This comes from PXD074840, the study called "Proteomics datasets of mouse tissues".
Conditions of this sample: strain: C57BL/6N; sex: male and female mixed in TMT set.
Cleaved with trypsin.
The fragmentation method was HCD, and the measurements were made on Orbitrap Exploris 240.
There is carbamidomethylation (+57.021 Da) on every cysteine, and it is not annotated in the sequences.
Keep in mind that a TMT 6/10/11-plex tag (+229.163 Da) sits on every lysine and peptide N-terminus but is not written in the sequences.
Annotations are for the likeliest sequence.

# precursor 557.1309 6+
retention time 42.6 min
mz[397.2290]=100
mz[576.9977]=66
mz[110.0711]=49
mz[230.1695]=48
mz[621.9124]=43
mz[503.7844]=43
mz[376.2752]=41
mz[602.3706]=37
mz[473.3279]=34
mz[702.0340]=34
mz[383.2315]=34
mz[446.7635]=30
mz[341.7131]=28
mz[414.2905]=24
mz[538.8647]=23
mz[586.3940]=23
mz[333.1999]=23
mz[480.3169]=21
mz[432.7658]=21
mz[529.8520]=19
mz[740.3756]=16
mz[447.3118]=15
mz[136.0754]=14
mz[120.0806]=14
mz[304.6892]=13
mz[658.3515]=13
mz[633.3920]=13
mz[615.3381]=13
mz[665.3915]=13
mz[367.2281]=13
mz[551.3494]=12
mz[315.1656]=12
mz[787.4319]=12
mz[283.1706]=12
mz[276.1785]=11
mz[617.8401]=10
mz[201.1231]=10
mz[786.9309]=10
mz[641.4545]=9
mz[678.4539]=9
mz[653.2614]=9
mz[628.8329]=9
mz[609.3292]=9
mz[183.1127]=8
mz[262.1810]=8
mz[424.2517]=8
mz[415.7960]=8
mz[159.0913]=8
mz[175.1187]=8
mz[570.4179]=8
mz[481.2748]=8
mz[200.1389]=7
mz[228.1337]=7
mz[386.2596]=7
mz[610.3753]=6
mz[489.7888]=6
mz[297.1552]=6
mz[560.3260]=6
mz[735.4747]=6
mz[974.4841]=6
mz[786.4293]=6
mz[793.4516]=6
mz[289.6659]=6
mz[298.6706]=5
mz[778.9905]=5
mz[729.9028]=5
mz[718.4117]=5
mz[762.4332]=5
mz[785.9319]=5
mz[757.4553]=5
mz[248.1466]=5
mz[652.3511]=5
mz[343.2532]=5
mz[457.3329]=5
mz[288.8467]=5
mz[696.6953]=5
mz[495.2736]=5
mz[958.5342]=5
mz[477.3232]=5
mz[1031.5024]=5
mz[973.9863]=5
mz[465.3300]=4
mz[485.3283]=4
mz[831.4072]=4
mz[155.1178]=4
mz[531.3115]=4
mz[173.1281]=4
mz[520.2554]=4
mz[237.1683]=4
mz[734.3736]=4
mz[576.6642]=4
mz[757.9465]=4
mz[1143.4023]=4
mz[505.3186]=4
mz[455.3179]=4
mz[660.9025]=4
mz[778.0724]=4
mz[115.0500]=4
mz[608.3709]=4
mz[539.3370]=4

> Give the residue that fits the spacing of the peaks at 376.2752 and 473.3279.
The gap is 97.0527, which matches proline (P), residue mass 97.0528.

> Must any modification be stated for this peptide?
None to report.

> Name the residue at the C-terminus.
Residue: lysine (K).

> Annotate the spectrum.
110.0711 -> H immonium, 115.0500 -> int. GG, 120.0806 -> F immonium, 200.1389 -> int. QV-CO, 228.1337 -> int. QV, 230.1695 -> cleaved tag, 237.1683 -> y2++, 276.1785 -> b3++, 304.6892 -> b4++, 333.1999 -> b5++, 343.2532 -> b1, 376.2752 -> y1, 397.2290 -> b6++, 414.2905 -> b2, 415.7960 -> y3++, 446.7635 -> b7++, 455.3179 -> y2-H2O, 457.3329 -> int. VK, 465.3300 -> y4++, 473.3279 -> y2, 495.2736 -> b8-NH3++, 503.7844 -> b8++, 531.3115 -> y9+++, 538.8647 -> y5++, 551.3494 -> b3, 560.3260 -> b9++, 576.9977 -> y10+++, 608.3709 -> b4, 609.3292 -> b10-NH3++, 615.3381 -> y11+++, 617.8401 -> b10++, 658.3515 -> y12+++, 660.9025 -> y7++, 665.3915 -> b5, 702.0340 -> y13+++, 718.4117 -> y8++, 740.3756 -> y14+++, 778.0724 -> y15+++, 793.4516 -> b6

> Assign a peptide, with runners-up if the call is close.
LAHGGQVNLDMEDHRDEDFVKPK 0.99

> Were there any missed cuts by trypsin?
The missed-cleavage count is 1, with no cut after R15.